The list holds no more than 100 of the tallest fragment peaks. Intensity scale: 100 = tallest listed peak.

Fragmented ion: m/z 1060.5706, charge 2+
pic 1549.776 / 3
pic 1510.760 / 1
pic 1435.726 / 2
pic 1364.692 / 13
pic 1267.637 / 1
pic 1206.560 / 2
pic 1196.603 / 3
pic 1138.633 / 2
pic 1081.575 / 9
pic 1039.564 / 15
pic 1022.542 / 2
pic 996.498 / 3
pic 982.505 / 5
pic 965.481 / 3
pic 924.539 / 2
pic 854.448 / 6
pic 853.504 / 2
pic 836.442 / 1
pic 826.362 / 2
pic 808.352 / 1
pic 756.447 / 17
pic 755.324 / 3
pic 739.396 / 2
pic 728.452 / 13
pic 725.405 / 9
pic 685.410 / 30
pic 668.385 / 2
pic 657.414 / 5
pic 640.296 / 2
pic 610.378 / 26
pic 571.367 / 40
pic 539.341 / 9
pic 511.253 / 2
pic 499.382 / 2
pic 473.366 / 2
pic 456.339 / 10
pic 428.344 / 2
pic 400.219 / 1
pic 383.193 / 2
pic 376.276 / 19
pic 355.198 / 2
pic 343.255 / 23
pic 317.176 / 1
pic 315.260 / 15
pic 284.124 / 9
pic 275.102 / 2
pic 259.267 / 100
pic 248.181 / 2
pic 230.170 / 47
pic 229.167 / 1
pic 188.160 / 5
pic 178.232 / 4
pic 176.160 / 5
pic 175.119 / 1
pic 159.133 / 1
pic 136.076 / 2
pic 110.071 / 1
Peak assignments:
136.076  immonium Y
230.170  cleaved tag
284.124  int(PAD)
315.260  a1
343.255  b1
376.276  y1
383.193  int(PADV)
428.344  a2
456.339  b2
511.253  int(PADVQ)
539.341  y2
571.367  b3
610.378  y3
640.296  int(PADVQE)
657.414  a4
668.385  b4-NH3
685.410  b4
725.405  y4
728.452  a5
756.447  b5
836.442  y5-H2O
853.504  b6
854.448  y5
924.539  b7
965.481  y6-NH3
982.505  y6
1022.542  b8-NH3
1039.564  b8
1081.575  y7
1138.633  b9
1196.603  y8
1267.637  y9
1364.692  y10
1435.726  y11
1510.760  b12
1549.776  y12
Top candidate: [+229.1629]-LLDNAPADVQEDAYK[+229.1629] (near certain)
Modified residues: a TMT 6/10/11-plex tag on the N-terminus and a TMT 6/10/11-plex tag on K15
Matched intensity: 71%
Source protein: Uncharacterized protein YjqC (yjqC, O34423)
Organism: Bacillus subtilis
Measured neutral mass: 2119.127 Da

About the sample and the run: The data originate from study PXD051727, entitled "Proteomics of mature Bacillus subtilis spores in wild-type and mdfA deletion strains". Sample from Bacillus subtilis PY79. Recorded for this sample: strain: PY79; material: mature spores; extract: high pH reversed-phase peptide fraction; fraction: 2. The proteins were cleaved with trypsin. Instrument = Orbitrap Fusion.